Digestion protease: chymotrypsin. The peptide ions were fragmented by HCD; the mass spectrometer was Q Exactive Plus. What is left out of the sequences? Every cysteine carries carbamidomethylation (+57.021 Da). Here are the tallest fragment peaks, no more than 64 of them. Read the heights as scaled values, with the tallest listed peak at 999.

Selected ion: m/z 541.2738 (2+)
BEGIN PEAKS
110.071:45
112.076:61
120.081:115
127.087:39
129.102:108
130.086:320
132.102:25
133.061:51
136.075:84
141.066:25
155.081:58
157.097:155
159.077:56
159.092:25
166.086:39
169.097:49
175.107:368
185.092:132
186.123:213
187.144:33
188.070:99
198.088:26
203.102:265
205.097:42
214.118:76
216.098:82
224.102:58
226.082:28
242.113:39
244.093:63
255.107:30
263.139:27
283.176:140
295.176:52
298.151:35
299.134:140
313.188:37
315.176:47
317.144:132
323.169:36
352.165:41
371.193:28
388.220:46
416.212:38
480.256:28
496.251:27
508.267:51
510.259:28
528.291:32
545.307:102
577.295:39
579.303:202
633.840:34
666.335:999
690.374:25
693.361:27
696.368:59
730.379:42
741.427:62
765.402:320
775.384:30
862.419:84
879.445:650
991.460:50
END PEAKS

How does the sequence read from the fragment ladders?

The precursor sits at m/z 541.2738 with charge 2+, so the neutral mass is 1080.533 Da.

y ladder, starting at 19.018 for water plus a proton, read from the C-terminus:
y1 205.097: +186.079 = W
y2 352.165: +147.068 = F
y3 508.267: +156.102 = R
y4 579.303: +71.036 = A
y5 666.335: +87.032 = S
y6 765.402: +99.067 = V
y7 879.445: +114.043 = N
Beyond the last y ion, up to the whole peptide (MH+): 202.10 = a mass that would fit A + M, or T + T

b-ion series, N-terminus onward, starting at 1.007 (a proton):
b2 203.102: +202.095 = a mass that would fit A + M, or T + T
b3 317.144: +114.042 = N
b4 416.212: +99.068 = V
b(n) 730.379: +314.167 = a mass that would fit K + W
Mass difference, last b ion to MH+ minus H2O: 333.15 = a mass that would fit F + W

That gives {202.095}NVSARFW; these steps do not settle the rest.

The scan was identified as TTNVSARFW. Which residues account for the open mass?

202.095: TT, 202.095 by calculation
The peptide's calculated mass is 1080.535 Da.

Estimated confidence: 99%
Peak labels: 666.335 y5, 879.445 y7, 175.107 a2, 765.402 y6, 203.102 b2, 186.123 int NV-CO, 579.303 y4, 299.134 b3-H2O, 185.092 b2-H2O, 317.144 b3, 120.081 immonium F, 862.419 y7-NH3, 216.098 int TN, 214.118 int NV, 159.077 int SA, 508.267 y3, 315.176 int SAR, 388.220 a4, 730.379 b7, 205.097 y1, 352.165 y2, 416.212 b4, 198.088 int TN-H2O, 141.066 int SA-H2O, 159.092 immonium W